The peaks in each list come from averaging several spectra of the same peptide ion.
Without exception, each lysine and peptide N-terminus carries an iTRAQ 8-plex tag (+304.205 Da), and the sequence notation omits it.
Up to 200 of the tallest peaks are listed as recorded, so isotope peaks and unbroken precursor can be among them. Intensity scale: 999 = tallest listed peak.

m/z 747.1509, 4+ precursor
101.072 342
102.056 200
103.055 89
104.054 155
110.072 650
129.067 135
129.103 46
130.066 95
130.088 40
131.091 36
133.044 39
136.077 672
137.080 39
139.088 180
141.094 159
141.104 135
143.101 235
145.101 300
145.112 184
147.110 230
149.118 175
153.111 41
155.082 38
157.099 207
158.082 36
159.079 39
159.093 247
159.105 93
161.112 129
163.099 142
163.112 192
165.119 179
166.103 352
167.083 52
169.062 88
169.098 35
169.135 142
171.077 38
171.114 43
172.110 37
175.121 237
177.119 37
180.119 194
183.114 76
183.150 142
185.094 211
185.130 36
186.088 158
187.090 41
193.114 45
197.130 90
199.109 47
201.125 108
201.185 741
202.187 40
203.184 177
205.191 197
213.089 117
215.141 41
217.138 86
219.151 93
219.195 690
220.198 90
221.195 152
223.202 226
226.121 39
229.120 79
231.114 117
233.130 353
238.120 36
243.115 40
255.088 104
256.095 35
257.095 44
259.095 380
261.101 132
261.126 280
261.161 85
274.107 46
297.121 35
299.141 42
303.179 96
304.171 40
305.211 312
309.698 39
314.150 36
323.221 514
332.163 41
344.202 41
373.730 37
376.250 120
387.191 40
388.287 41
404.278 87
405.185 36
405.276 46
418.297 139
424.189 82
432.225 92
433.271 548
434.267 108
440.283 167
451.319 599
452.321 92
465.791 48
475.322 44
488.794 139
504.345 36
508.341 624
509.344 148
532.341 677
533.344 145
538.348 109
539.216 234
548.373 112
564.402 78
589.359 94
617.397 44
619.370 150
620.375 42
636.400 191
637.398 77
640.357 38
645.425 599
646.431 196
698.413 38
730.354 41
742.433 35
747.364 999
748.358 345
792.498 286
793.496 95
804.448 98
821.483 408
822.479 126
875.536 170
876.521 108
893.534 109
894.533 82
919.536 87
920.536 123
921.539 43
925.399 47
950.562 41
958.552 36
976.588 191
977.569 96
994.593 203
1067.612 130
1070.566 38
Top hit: QVLFTTPYYDN[Deamidated]SALFVGQQGK [99%]
Mods: deamidation on N11 | Chemical formula: C124[13C]14H209N31[15N]2O40 | Intensity explained: 36% | Cleavages seen: 12 of 20 | From protein: Putative ABC transporter arginine-binding protein 2 (artI, P30859) | Species: Escherichia coli | Order taken from the database: P7-L14, G17-Q18
Fragment assignments: 101.072 immonium Q, 136.077 immonium Y, 137.080 immonium Y isotope, 256.095 int(N[Deamidated]SA-H2O), 274.107 int(N[Deamidated]SA), 304.171 int(FVG), 305.211 tag ion, 314.150 int(GQQ), 387.191 int(N[Deamidated]SAL), 405.276 a1, 424.189 int(PYY), 432.225 int(FVGQ), 433.271 b1, 434.267 b1 isotope, 451.319 y1, 452.321 y1 isotope, 504.345 a2, 508.341 y2, 509.344 y2 isotope, 532.341 b2, 533.344 b2 isotope, 539.216 int(PYYD), 619.370 y3-NH3, 620.375 y3-NH3 isotope, 636.400 y3, 637.398 y3 isotope, 645.425 b3, 646.431 b3 isotope, 792.498 b4, 793.496 b4 isotope, 804.448 y5-NH3, 821.483 y5, 822.479 y5 isotope, 875.536 b5-H2O, 876.521 b5-NH3, 893.534 b5, 894.533 b5 isotope, 920.536 y6, 921.539 y6 isotope, 976.588 b6-H2O, 977.569 b6-NH3, 994.593 b6, 1067.612 y7

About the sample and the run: Material from Escherichia coli was analysed. Fragment ions were generated by HCD.